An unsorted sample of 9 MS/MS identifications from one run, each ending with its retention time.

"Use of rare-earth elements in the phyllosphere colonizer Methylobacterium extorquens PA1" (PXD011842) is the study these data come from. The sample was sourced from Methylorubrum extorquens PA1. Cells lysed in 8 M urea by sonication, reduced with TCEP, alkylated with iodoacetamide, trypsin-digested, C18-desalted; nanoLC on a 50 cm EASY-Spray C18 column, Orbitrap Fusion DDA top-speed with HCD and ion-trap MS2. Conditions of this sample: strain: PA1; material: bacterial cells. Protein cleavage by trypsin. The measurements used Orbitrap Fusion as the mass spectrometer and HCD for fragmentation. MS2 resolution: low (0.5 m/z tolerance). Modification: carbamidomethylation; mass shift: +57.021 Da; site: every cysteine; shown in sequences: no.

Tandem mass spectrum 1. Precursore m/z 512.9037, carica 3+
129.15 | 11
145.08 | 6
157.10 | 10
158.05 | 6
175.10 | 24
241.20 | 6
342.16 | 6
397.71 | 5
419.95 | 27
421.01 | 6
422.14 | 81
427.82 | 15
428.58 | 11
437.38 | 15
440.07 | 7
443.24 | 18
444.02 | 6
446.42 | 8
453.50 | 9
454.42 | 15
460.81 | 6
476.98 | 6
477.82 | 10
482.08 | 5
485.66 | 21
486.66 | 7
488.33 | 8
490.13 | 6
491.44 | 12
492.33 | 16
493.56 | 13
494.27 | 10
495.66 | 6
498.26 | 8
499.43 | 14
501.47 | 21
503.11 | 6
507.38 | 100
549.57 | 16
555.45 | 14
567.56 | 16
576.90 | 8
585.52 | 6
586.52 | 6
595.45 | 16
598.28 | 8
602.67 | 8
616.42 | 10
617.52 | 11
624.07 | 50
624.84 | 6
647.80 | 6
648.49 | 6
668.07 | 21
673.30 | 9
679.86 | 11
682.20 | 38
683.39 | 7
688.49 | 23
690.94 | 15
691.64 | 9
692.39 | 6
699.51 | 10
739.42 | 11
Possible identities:
1. GSEGPRDRDFNMR 99%
Ions assigned: 145.08 b2, 175.10 y1, 419.95 y6²⁺ or y3, 422.14 y10³⁺, 485.66 b9²⁺, 555.45 y8²⁺, 616.42 b11²⁺, 682.20 y5, 683.39 y5 isotope
Eluted at 18.8 min

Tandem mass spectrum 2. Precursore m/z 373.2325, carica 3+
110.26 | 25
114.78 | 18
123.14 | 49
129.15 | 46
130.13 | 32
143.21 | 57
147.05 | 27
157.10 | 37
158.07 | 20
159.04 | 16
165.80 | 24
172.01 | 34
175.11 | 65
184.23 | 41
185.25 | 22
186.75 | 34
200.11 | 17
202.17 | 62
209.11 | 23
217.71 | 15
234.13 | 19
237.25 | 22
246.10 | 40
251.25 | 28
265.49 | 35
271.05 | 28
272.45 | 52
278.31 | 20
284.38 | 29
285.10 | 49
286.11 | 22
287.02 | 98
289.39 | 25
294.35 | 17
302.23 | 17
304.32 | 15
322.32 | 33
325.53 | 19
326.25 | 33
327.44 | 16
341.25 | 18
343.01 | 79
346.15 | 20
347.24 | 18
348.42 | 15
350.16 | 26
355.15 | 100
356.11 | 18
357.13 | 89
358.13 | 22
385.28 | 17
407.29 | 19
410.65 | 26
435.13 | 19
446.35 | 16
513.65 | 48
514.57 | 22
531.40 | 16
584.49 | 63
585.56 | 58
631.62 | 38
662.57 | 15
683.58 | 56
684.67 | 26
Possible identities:
1. LALHVAGLPAR 99%
Ions assigned: 110.26 H immonium, 157.10 a2 or y1-H2O, 175.11 y1, 246.10 y2, 584.49 y6, 662.57 b7, 683.58 y7, 684.67 y7 isotope
Eluted at 48.4 min

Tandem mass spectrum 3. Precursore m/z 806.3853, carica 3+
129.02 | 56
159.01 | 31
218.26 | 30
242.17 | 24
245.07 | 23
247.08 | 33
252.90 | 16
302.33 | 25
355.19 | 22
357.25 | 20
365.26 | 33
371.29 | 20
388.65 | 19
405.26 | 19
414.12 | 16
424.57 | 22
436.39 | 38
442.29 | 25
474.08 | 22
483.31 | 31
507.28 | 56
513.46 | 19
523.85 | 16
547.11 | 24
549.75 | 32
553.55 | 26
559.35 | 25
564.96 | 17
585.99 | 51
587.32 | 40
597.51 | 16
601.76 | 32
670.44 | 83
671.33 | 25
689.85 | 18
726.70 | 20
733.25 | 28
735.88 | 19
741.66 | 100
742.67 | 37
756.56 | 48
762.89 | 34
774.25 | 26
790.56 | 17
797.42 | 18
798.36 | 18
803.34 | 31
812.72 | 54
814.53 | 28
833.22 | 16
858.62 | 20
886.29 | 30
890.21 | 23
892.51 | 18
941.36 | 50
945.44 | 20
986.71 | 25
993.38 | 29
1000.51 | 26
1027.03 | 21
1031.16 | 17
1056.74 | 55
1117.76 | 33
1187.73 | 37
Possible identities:
1. LKLDDASAMDGLMDEAAYAAFAK 99%
Ions assigned: 218.26 y2, 242.17 b2, 365.26 y3, 371.29 y7²⁺, 436.39 y4, 507.28 y5, 559.35 b11²⁺, 670.44 y6, 671.33 y6 isotope, 741.66 y7, 742.67 y7 isotope, 803.34 b15²⁺, 812.72 y8, 814.53 b8, 941.36 y9, 945.44 b9, 1027.03 b20²⁺, 1056.74 y10, 1117.76 b11, 1187.73 y11
Eluted at 96.8 min

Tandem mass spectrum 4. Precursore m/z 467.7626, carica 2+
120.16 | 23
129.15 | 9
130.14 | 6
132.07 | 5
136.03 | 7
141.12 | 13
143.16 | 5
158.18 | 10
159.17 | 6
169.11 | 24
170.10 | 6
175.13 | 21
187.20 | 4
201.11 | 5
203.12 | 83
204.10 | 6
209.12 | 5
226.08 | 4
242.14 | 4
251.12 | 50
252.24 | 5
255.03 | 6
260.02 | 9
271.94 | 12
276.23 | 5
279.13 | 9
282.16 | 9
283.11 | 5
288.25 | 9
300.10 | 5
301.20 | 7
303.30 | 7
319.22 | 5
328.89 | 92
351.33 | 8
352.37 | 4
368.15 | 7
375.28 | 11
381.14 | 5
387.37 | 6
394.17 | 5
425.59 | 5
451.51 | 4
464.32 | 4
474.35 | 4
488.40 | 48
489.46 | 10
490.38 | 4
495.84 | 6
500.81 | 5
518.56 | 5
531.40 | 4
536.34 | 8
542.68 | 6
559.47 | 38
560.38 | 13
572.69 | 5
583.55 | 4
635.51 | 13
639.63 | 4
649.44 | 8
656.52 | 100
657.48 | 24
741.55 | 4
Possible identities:
1. FMPALVTR 99%
Ions assigned: 158.18 y1-NH3, 175.13 y1, 251.12 a2, 276.23 y2, 279.13 b2, 328.89 y6²⁺, 375.28 y3, 488.40 y4, 489.46 y4 isotope, 559.47 y5, 560.38 b5, 656.52 y6, 657.48 y6 isotope
Eluted at 54.5 min

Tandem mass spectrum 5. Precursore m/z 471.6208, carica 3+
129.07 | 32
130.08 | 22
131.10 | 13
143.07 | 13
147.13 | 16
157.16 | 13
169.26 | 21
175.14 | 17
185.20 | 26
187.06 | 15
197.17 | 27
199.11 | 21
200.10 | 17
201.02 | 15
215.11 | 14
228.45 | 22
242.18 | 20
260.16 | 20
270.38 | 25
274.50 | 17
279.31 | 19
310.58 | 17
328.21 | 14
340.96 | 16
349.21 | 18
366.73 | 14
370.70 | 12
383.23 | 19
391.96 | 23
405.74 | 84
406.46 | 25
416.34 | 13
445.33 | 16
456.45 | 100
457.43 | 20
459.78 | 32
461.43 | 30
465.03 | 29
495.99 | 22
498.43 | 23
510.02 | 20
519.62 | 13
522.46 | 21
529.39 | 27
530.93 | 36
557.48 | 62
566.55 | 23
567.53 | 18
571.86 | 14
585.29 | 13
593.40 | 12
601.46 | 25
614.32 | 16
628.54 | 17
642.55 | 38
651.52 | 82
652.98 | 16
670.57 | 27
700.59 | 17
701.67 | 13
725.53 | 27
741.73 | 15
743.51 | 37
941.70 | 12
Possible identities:
1. LRLDSGTLTPVLK 99%
Ions assigned: 147.13 y1, 270.38 b2, 279.31 y5²⁺, 456.45 y4, 457.43 y4 isotope, 498.43 b4, 557.48 y5, 642.55 b6, 670.57 y6, 725.53 b7-H2O, 743.51 b7
Eluted at 59.9 min

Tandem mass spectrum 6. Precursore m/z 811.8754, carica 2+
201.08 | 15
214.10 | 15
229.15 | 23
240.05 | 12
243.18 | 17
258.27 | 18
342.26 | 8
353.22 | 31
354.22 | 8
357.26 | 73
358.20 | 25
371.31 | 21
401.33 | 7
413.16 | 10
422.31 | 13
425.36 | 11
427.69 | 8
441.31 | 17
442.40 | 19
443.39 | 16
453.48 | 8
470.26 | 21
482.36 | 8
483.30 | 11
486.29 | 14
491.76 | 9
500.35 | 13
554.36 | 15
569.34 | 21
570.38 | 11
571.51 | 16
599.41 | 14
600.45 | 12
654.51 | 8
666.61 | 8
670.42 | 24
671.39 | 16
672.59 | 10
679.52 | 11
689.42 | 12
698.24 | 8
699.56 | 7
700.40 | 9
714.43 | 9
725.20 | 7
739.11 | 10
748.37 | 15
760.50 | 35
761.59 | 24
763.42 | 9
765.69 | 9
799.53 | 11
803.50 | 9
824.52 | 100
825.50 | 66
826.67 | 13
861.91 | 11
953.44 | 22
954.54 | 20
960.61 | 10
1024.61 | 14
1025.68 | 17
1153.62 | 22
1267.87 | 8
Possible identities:
1. VEQLEAEPSAM[+15.9949]M[+15.9949]QK 99%
Ions assigned: 229.15 b2, 357.26 b3, 358.20 b3 isotope, 422.31 y3, 442.40 a4, 453.48 b4-NH3, 470.26 b4, 569.34 y4, 599.41 b5, 670.42 b6, 799.53 b7, 824.52 y7, 825.50 y7 isotope, 953.44 y8, 1024.61 y9, 1153.62 y10
Eluted at 29.5 min

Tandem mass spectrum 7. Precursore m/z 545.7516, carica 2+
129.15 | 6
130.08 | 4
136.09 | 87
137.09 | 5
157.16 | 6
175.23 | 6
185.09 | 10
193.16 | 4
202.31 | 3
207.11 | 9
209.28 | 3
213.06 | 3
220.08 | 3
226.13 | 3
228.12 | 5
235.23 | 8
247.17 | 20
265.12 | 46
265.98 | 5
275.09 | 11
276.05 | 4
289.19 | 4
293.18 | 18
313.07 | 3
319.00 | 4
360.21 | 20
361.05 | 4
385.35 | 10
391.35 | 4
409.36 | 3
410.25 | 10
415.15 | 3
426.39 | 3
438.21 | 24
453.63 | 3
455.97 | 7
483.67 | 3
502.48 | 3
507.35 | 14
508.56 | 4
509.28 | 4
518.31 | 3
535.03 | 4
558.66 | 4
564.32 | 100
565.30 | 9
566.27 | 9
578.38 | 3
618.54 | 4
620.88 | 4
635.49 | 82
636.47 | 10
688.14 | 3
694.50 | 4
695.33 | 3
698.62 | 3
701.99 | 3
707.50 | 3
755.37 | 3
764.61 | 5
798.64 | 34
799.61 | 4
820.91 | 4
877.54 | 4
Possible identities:
1. EYYAGFANR 99%
Ions assigned: 136.09 Y immonium, 157.16 y1-H2O, 175.23 y1, 265.12 a2, 275.09 b2-H2O, 289.19 y2, 293.18 b2, 360.21 y3, 361.05 y3 isotope, 438.21 b3-H2O, 507.35 y4, 509.28 b4-H2O, 564.32 y5, 565.30 y5 isotope, 635.49 y6, 636.47 y6 isotope, 798.64 y7, 799.61 y7 isotope
Eluted at 41.0 min

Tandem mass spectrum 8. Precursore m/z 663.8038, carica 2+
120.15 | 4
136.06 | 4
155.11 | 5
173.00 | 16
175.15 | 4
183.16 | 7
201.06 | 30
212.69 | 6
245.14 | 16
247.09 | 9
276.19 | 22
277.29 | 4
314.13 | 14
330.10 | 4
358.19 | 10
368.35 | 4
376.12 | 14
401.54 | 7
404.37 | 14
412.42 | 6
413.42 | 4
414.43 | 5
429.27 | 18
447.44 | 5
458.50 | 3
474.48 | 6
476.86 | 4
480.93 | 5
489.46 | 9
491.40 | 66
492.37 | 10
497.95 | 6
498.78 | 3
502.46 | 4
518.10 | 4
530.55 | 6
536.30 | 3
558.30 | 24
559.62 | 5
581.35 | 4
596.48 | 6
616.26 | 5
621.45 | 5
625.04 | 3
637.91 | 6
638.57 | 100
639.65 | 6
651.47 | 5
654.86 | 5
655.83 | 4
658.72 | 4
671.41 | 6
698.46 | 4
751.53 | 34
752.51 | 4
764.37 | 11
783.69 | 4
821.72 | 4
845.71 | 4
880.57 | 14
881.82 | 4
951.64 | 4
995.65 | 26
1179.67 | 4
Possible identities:
1. EAMDELFSQTR 99%
Ions assigned: 120.15 F immonium, 175.15 y1, 183.16 b2-H2O, 201.06 b2, 276.19 y2, 314.13 b3-H2O, 404.37 y3, 429.27 b4-H2O, 489.46 y8-H2O²⁺, 491.40 y4, 492.37 y4 isotope, 558.30 b5-H2O, 621.45 y5-NH3, 638.57 y5, 639.65 y5 isotope, 671.41 b6-H2O, 751.53 y6, 752.51 y6 isotope, 880.57 y7, 995.65 y8, 1179.67 y10-H2O
Eluted at 62.0 min

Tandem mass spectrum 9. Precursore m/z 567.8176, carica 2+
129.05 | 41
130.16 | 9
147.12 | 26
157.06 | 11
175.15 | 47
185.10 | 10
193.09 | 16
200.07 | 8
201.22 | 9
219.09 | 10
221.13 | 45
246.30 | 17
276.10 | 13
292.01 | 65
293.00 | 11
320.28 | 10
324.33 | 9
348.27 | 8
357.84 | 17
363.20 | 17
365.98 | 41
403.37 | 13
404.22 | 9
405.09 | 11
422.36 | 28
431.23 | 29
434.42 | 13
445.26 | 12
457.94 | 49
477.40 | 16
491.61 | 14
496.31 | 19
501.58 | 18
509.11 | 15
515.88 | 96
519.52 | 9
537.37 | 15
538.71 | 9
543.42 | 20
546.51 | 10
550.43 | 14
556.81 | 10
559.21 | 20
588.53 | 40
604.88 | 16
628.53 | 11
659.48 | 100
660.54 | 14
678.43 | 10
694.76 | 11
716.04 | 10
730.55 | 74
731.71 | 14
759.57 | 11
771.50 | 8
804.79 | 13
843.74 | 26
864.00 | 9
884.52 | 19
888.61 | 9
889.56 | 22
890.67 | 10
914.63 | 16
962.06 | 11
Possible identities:
1. GYALAAGKIDR 99%
Ions assigned: 175.15 y1, 193.09 a2, 221.13 b2, 292.01 b3, 365.98 y7²⁺, 403.37 y3, 422.36 y8²⁺, 457.94 y9²⁺, 559.21 precursor-H2O²⁺, 588.53 y5, 659.48 y6, 660.54 y6 isotope, 730.55 y7, 731.71 y7 isotope, 843.74 y8, 914.63 y9
Eluted at 31.1 min